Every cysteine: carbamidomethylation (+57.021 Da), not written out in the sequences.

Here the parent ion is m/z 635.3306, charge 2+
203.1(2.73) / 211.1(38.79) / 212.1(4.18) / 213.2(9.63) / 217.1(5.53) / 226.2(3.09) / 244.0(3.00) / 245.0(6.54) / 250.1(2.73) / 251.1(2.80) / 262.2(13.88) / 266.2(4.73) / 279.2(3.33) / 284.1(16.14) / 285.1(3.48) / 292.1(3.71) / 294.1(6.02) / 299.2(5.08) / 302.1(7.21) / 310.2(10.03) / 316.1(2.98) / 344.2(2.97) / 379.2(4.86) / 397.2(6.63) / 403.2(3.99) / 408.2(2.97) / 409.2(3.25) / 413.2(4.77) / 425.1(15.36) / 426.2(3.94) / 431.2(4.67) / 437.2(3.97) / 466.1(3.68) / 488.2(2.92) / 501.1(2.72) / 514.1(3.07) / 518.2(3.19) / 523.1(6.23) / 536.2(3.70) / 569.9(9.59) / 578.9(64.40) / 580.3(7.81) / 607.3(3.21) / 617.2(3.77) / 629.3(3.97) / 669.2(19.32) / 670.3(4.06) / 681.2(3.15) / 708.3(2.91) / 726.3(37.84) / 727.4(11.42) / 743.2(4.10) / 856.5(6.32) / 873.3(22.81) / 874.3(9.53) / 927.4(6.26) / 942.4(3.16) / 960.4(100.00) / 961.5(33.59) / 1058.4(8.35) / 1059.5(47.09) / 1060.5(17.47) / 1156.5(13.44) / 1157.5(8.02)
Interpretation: LPVSFGPFYDK (prob. 99%)
PTMs: none
Formula: C63H88N12O16
Intensity explained: 75%
Bond coverage: 8 of 10
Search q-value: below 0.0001
Source protein: Teichoic acid poly(glycerol phosphate) polymerase (tagF, P13485)
Location: 715-725
Fragment ions: b2+ 211.1 | y2-H2O+ 244.0 | y2-NH3+ 245.0 | y2+ 262.2 | b3-H2O+ 292.1 | b3+ 310.2 | b4-H2O+ 379.2 | b4+ 397.2 | y3-NH3+ 408.2 | y3+ 425.1 | y3+ isotope 426.2 | y7++ 437.2 | y10-H2O++ 569.9 | y10++ 578.9 | y5+ 669.2 | y5+ isotope 670.3 | y6-H2O+ 708.3 | y6+ 726.3 | y6+ isotope 727.4 | y7+ 873.3 | y7+ isotope 874.3 | y8-H2O+ 942.4 | y8+ 960.4 | y8+ isotope 961.5 | y9+ 1059.5 | y9+ isotope 1060.5 | y10+ 1156.5 | y10+ isotope 1157.5

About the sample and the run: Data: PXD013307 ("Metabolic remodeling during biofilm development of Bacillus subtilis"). Sample from Bacillus subtilis subsp. subtilis NCIB 3610 = ATCC 6051 = DSM 10. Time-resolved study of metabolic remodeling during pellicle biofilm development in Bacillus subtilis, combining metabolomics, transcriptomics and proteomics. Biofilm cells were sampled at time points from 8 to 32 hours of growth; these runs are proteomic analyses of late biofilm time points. Experimental condition: strain: NCIB 3610; material: pellicle biofilm cells; time: 32 h. The protein sample was treated with trypsin for digestion. Spectra were acquired by HCD fragmentation. Expect fragment mass errors of up to 0.5 m/z.